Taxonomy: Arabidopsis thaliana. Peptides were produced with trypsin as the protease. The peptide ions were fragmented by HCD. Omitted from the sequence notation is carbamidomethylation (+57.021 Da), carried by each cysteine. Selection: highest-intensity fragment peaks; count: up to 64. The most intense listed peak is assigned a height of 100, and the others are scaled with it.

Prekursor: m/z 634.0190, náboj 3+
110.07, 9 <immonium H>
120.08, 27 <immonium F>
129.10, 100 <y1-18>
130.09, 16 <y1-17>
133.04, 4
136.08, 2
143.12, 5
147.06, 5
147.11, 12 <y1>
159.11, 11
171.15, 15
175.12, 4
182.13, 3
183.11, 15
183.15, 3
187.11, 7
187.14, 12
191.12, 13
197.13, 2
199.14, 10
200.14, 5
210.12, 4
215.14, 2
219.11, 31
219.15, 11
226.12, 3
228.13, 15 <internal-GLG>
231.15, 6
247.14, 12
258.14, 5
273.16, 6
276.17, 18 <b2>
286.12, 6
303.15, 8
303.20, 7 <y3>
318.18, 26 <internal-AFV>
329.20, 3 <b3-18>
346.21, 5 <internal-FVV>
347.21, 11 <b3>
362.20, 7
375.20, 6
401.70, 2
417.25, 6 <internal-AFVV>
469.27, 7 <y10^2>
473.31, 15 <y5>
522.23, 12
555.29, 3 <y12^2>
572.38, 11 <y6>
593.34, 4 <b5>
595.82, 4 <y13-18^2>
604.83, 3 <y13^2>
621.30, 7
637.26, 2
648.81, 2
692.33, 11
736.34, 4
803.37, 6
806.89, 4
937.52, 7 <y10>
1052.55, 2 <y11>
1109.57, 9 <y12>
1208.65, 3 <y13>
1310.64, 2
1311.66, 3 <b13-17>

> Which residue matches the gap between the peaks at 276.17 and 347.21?
Difference 71.04, in line with alanine (A) (residue mass 71.04).

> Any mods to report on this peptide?
No modifications to list.

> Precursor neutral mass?
Subtract 1.00728 from the m/z and multiply the result by 3: 1899.035 Da.

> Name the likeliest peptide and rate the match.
{"FKAFVVVGDGNGHVGLGVK": 0.99}

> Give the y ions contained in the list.
y1, y3, y5, y6, y10, y11, y12 and y13.